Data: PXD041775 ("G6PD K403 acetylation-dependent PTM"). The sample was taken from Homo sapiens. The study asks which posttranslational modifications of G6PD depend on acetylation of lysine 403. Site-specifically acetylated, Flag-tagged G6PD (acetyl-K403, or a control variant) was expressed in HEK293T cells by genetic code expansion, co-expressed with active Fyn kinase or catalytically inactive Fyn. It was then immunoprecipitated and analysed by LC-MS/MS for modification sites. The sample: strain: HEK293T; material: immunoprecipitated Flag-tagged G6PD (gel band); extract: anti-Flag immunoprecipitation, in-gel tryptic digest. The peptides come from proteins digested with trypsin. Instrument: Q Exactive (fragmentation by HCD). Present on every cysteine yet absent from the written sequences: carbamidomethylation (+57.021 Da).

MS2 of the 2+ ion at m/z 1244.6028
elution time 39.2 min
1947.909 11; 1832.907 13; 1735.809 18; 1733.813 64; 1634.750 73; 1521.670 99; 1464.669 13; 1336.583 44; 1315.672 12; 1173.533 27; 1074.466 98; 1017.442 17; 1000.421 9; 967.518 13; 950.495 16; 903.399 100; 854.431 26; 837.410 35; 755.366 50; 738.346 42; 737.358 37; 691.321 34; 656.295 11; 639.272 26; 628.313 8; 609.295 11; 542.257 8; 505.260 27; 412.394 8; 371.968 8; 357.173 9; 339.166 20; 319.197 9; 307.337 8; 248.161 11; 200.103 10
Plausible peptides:
- EVQANNVVLGQYVGNPDGEGEATK (0.99)
PTMs: none | Elemental formula: C105H166N30O40 | Monoisotopic mass: 2487.1878 Da | Precursor mass error: +1.3 ppm | Backbone bonds with an ion: 16 of 23 | Protein: Glucose-6-phosphate 1-dehydrogenase (G6PD, P11413) | Organism: Homo sapiens | Order taken from the database: E1-Q3, A4-N5, P16-D17, G18-E19, G20-E21, T23-K24
Identified fragments: {"internal QA": 200.103, "y(2)+": 248.161, "y(3)+": 319.197, "b(3)-H2O+": 339.166, "b(3)+": 357.173, "y(5)+": 505.260, "b(5)+": 542.257, "b(6)-NH3+": 639.272, "b(6)+": 656.295, "y(7)+": 691.321, "b(7)-H2O+": 737.358, "b(7)-NH3+": 738.346, "b(7)+": 755.366, "b(8)-NH3+": 837.410, "b(8)+": 854.431, "y(9)+": 903.399, "b(9)-NH3+": 950.495, "b(9)+": 967.518, "y(10)-NH3+": 1000.421, "y(10)+": 1017.442, "y(11)+": 1074.466, "y(12)+": 1173.533, "b(12)+": 1315.672, "y(13)+": 1336.583, "y(14)+": 1464.669, "y(15)+": 1521.670, "y(16)+": 1634.750, "y(17)+": 1733.813, "y(18)+": 1832.907}